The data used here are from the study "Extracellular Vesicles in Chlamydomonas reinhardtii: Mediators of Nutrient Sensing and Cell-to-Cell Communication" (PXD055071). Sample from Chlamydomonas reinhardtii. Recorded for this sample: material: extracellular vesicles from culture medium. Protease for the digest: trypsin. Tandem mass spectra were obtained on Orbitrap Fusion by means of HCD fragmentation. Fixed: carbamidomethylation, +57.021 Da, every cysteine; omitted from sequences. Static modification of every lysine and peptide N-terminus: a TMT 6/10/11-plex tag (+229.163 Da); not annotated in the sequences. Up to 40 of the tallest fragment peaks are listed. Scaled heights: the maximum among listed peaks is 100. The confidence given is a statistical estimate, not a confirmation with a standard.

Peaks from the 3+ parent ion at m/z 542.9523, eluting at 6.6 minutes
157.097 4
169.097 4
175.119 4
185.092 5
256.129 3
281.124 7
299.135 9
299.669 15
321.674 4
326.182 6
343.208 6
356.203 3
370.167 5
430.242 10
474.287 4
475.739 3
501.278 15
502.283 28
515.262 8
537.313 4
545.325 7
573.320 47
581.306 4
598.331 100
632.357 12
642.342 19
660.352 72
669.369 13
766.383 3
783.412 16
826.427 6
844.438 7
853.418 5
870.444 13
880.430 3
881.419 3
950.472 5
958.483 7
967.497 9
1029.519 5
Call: GSGAASPSNAPASPAR
Certainty: secure, 99%
Mods: only the fixed ones
Elemental formula: C64[13C]4H112N21[15N]O24
Theoretical neutral mass: 1625.8324 Da
Mass error: +1.6 ppm
Backbone bonds with an ion: 11 of 15
Source protein: Fibrocystin-L (CHLRE_07g340450v5, A0A2K3DKH4)
Residues the ladder does not order: G1-A4, P14-A15
Ion assignments: 175.119: y1, 343.208: y3, 430.242: y4, 501.278: y5, 598.331: y6, 299.669: y6^2, 669.369: y7, 783.412: y8, 870.444: y9, 967.497: y10, 502.283: b4, 573.320: b5, 660.352: b6, 844.438: b8, 958.483: b9, 1029.519: b10, 326.182: y3-17, 581.306: y6-17, 766.383: y8-17, 853.418: y9-17, 950.472: y10-17, 475.739: y10-17^2, 642.342: b6-18, 826.427: b8-18, 474.287: a4, 545.325: a5, 632.357: a6, 157.097: int SP-28, 169.097: int AP, 185.092: int SP, 256.129: int ASP, 281.124: int PSN-18, 299.135: int PSN